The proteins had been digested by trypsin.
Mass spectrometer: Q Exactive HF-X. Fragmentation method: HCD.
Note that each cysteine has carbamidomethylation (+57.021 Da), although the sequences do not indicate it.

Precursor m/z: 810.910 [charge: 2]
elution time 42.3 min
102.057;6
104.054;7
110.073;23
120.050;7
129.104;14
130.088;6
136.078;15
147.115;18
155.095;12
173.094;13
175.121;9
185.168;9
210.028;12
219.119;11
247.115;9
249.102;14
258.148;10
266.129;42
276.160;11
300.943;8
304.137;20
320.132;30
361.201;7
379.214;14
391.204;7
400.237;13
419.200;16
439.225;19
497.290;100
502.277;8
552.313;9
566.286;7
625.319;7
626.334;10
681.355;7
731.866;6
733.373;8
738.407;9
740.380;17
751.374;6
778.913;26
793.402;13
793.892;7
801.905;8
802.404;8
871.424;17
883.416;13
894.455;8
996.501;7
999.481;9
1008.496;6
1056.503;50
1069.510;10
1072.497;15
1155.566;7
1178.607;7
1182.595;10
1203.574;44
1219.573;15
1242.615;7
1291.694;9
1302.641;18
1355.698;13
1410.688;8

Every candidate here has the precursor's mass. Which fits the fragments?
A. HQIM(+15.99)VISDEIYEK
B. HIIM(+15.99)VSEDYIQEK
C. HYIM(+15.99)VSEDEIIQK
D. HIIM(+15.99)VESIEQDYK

A - HQIM(+15.99)VISDEIYEK. Tally of matched b and y ions: 15 for A, 2 for B, 1 for C and 1 for D.

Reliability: 99%
Peak annotations: 102.057 is imm(E), 104.054 is imm(M), 110.073 is imm(H), 129.104 is y1-H2O, 130.088 is y1-NH3, 136.078 is imm(Y), 147.115 is y1, 249.102 is b2-NH3, 258.148 is y2-H2O, 266.129 is b2, 276.160 is y2, 361.201 is b3-H2O, 379.214 is b3, 439.225 is y3, 552.313 is y4, 625.319 is b5, 681.355 is y5, 733.373 is y12-H2O^2+, 738.407 is b6, 778.913 is parent-CH4SO^2+, 801.905 is parent-H2O^2+, 802.404 is parent-NH3^2+, 883.416 is y7, 996.501 is y8, 1069.510 is b9, 1178.607 is y10-CH4SO, 1182.595 is b10, 1242.615 is y10, 1291.694 is y11-CH4SO, 1355.698 is y11
Probably co-isolated: TAM(+15.99)VFGQMNEPPGAR, 2+, precursor 811.39. Ions: 173.094 is b2, 175.121 is y1, 320.132 is b3, 400.237 is y4, 419.200 is b4, 497.290 is y5, 626.334 is y6, 740.380 is y7, 871.424 is y8, 999.481 is y9, 1056.503 is y10, 1203.574 is y11, 1302.641 is y12